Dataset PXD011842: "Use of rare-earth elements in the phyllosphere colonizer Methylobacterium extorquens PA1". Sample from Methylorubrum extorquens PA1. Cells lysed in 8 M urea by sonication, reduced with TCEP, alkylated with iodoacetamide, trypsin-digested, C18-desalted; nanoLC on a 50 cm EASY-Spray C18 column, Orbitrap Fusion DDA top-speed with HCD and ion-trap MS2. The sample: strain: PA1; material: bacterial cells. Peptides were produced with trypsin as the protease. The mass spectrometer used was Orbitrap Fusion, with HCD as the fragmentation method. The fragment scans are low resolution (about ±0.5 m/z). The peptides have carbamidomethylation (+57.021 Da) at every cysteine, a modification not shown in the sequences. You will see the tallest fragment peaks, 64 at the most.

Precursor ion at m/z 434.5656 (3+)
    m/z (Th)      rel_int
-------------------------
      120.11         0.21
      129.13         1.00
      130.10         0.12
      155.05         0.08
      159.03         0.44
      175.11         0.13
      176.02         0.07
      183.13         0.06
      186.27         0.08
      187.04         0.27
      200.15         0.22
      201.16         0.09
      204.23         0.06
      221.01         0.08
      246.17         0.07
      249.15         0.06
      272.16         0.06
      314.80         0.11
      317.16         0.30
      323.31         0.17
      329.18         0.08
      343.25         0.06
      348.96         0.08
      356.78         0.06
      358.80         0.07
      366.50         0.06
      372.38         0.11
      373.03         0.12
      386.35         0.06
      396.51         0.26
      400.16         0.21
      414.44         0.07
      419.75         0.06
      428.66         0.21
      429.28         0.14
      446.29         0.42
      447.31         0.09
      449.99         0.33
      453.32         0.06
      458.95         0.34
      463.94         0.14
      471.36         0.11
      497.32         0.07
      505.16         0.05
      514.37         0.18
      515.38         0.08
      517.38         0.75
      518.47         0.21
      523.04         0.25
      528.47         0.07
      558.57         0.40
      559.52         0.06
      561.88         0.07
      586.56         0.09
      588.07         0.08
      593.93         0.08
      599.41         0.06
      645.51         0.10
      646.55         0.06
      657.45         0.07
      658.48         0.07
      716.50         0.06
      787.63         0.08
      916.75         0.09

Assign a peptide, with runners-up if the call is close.
DAAKEAAKAEAAR
Posterior probability: 99%

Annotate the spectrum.
m/z 159.03: a2
m/z 175.11: y1
m/z 187.04: b2
m/z 246.17: y2
m/z 317.16: y3
m/z 323.31: y6++
m/z 329.18: b7++ or b10+++
m/z 348.96: y10+++
m/z 358.80: y7++
m/z 396.51: y12+++
m/z 419.75: b9-H2O++
m/z 446.29: y4
m/z 447.31: y4 isotope
m/z 458.95: y9++
m/z 497.32: b5-H2O
m/z 517.38: y5
m/z 518.47: y5 isotope
m/z 523.04: y10++
m/z 558.57: y11++
m/z 593.93: y12++
m/z 645.51: y6
m/z 657.45: b7
m/z 716.50: y7

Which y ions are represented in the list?
y1, y2, y3, y4, y5, y6, y7, y9, y10, y11 and y12.

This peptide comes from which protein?
Peptidoglycan DD-metalloendopeptidase family protein (KEC54_23705, A0AAX3WCX5), residues 252 to 264 (other genes whose proteins hold it: 1).

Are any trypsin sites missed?
It contains 2, located after K4 and K8.

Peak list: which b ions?
b2 and b7.